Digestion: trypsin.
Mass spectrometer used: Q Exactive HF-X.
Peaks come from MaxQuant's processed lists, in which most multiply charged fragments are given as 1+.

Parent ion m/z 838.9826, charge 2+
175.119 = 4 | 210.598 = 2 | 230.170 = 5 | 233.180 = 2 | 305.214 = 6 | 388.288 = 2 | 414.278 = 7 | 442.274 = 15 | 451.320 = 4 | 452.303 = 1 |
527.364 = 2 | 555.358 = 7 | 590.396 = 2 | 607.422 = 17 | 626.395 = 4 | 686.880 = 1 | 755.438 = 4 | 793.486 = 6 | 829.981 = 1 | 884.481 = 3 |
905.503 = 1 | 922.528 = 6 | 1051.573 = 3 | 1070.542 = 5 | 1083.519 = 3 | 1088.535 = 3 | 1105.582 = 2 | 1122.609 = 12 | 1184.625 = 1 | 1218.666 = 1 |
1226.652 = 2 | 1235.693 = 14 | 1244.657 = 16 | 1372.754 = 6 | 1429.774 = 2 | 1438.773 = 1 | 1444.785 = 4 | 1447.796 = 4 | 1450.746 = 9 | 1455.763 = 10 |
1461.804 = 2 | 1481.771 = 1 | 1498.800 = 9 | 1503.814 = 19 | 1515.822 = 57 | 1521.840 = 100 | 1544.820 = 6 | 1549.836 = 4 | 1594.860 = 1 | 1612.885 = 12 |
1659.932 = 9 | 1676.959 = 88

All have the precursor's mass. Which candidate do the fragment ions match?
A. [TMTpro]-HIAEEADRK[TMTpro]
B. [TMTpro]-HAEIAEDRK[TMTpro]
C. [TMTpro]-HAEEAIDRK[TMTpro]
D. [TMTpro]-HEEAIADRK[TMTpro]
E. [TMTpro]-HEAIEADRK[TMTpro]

A. Per candidate, the matched b and y ions number 14 for A, 8 for B, 6 for C, 8 for D and 10 for E.

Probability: 99%
Annotated peaks:
305.214,cleaved tag
414.278,a1+
442.274,b1+
451.320,y1+
527.364,a2+
555.358,b2+
590.396,y2-NH3+
607.422,y2+
626.395,b3+
755.438,b4+
793.486,y4+
829.981,parent-H2O++
884.481,b5+
905.503,y5-NH3+
922.528,y5+
1051.573,y6+
1070.542,b7+
1105.582,y7-NH3+
1122.609,y7+
1218.666,y8-NH3+
1226.652,b8+
1235.693,y8+
1676.959,parent+